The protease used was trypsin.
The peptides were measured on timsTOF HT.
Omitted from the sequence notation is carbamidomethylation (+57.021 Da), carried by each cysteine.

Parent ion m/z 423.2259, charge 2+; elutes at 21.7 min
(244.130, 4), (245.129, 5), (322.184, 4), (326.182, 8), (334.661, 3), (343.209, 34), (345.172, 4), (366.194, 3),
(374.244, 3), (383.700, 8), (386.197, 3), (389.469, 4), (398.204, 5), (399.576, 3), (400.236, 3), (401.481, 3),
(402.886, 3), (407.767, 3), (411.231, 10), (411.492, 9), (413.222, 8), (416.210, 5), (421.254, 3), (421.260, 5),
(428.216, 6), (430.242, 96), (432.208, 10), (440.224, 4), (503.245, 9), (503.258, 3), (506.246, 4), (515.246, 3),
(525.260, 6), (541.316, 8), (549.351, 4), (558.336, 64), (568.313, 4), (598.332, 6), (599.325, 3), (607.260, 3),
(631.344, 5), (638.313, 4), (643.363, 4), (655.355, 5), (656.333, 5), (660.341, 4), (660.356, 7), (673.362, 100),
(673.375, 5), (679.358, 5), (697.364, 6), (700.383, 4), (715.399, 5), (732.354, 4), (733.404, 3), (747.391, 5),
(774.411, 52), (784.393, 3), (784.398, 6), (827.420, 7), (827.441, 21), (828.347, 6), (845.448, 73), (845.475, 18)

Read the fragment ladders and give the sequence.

In neutral form, the 2+ precursor at m/z 423.2259 has a mass of 844.437 Da.

y series, read from the C-terminus, beginning at water plus a proton (19.018):
y? 343.209: +324.191 = a gap of unknown composition
y? 430.242: +87.033 = S
y? 558.336: +128.094 = K
y? 673.362: +115.026 = D
y? 774.411: +101.049 = T
Going from the last y ion to the whole peptide (MH+): 71.03 = A

Series: b; read from: N-terminus; start: a proton (1.007):
b? 416.210: +415.203 = a gap of unknown composition
b? 503.245: +87.035 = S
Mass difference, last b ion to MH+ minus H2O: 324.19 = a gap of unknown composition

Putting the steps together: ATDKS[gap 324.191]. This is not a full sequence.

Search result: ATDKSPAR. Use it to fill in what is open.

324.191 = PAR (calculated 324.191)
The peptide's calculated mass is 844.440 Da.

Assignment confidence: 99%
Fragment ions:
  343.209 y3
  430.242 y4
  558.336 y5
  673.362 y6
  774.411 y7
  416.210 b4
  503.245 b5
  326.182 y3-NH3
  541.316 y5-NH3
  655.355 y6-H2O
  656.333 y6-NH3
  398.204 b4-H2O
  845.448 precursor
  244.130 int(DK)
  428.216 int(DKSP)
  432.208 int(TDKS)